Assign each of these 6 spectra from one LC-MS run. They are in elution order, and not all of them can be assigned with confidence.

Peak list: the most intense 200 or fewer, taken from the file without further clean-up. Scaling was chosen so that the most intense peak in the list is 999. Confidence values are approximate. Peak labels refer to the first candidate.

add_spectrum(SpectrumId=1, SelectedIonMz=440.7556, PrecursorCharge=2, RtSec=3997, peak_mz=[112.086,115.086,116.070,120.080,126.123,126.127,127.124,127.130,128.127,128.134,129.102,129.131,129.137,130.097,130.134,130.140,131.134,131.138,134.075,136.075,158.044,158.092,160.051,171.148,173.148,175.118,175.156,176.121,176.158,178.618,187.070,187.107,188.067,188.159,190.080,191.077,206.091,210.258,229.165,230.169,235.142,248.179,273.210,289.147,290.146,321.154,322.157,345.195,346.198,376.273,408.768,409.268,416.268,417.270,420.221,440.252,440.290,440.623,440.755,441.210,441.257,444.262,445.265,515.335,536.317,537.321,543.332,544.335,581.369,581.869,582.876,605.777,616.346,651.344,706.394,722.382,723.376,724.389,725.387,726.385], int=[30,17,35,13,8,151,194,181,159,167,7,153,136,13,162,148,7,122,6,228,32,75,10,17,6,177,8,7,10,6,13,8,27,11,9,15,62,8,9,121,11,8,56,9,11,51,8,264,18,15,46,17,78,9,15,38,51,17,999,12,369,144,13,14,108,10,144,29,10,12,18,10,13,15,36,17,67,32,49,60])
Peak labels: none made
Sequences that fit: no reliable match

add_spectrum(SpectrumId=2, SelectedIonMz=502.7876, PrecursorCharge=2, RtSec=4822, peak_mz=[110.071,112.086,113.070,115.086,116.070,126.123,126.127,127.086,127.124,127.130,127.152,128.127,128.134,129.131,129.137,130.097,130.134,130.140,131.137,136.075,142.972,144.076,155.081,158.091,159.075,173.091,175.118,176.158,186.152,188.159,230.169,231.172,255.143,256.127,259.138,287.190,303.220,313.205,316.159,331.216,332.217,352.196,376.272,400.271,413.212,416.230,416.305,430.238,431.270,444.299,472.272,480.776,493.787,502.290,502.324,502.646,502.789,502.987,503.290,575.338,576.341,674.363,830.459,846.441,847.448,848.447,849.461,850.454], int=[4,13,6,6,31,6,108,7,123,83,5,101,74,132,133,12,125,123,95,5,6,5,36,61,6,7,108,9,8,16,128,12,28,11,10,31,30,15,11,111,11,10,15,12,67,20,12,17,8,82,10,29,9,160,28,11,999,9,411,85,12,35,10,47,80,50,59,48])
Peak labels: none made
Sequences that fit: no peptide assigned

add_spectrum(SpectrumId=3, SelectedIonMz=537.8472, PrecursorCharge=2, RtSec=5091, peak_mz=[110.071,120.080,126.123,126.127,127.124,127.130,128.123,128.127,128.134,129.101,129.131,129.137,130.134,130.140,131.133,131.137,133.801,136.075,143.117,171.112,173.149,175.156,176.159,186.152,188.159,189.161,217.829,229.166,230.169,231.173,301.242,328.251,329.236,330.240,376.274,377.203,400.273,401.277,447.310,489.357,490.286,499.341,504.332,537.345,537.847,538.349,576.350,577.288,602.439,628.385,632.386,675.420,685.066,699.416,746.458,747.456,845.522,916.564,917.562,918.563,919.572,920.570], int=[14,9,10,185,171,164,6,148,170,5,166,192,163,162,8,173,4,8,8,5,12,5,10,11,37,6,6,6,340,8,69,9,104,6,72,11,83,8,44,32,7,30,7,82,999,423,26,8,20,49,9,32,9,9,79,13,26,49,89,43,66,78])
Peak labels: none made
Sequences that fit: not identified

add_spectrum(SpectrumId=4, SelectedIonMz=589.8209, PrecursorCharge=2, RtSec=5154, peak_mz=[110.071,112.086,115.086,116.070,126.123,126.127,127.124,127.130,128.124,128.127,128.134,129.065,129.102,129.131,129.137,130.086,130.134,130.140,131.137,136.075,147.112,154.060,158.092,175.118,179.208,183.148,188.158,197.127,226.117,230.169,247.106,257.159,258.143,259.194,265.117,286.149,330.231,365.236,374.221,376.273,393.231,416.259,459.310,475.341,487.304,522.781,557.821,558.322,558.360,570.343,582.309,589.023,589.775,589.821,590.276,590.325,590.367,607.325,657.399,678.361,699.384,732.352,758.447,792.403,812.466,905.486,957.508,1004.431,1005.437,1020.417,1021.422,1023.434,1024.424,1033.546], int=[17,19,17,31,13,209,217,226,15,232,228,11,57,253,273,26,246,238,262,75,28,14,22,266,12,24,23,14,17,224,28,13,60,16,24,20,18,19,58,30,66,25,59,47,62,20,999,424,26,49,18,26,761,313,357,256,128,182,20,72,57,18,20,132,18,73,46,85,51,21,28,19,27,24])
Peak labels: immonium R-NH3 at 112.09, reporter at 126.12, reporter at 126.13, reporter at 127.12, reporter at 127.13, reporter at 128.12, reporter at 128.13, reporter at 128.13, reporter at 129.13, reporter at 129.14, reporter at 130.13, reporter at 130.14, reporter at 131.14, y1-NH3+ at 158.09, y1+ at 175.12, cleaved tag at 230.17, a1+ at 259.19, y2-NH3+ at 286.15, b2+ at 374.22, y3+ at 416.26, a3+ at 459.31, b3+ at 487.30, p-CH4SO++ at 557.82, p-CH4SO++ isotope at 558.32, b4-CH4SO+ at 570.34, p++ at 589.82, p++ isotope at 590.33, b5-CH4SO+ at 699.38, b6-CH4SO+ at 812.47
Sequences that fit:
- [TMT6plex]-GSLM[Oxidation]ELQR, very low, 35%
- other, medium, 65%

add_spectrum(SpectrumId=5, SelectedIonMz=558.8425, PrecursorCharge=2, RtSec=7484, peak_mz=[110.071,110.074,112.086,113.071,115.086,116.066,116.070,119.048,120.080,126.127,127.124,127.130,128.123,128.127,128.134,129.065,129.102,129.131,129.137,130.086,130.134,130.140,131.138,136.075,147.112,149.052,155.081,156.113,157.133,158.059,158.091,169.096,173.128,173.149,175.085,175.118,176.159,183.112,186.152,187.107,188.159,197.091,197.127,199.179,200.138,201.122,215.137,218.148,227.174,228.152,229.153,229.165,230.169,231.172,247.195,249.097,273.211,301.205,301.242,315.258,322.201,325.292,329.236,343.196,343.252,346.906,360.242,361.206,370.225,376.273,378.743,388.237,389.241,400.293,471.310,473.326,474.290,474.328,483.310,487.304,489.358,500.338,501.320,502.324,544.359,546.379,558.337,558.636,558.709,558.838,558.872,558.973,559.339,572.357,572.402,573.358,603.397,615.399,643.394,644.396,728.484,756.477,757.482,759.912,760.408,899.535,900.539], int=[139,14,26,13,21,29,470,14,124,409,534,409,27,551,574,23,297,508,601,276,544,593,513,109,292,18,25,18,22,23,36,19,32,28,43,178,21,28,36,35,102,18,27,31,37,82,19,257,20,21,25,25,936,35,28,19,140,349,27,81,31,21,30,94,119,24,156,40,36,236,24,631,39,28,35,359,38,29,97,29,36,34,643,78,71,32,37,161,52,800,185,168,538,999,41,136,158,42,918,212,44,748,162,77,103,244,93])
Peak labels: none made
Sequences that fit: unassigned

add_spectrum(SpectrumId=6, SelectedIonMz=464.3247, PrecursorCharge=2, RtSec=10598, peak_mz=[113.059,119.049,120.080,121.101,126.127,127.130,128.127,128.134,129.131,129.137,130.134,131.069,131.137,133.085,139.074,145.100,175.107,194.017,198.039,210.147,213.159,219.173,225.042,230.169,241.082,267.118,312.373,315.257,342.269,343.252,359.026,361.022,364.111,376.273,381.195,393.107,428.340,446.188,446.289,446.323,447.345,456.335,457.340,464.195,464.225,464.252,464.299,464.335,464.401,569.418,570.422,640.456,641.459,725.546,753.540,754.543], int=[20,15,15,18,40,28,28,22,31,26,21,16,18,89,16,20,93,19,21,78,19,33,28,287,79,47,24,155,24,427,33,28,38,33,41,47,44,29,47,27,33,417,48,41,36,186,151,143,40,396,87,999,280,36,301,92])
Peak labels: none made
Sequences that fit: no peptide assigned

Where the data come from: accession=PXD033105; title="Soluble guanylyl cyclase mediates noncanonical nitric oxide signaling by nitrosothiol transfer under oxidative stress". Organisms in this study: Mus musculus and Rattus norvegicus. The proteins underwent trypsin digestion. Mass spectrometer used: Q Exactive HF.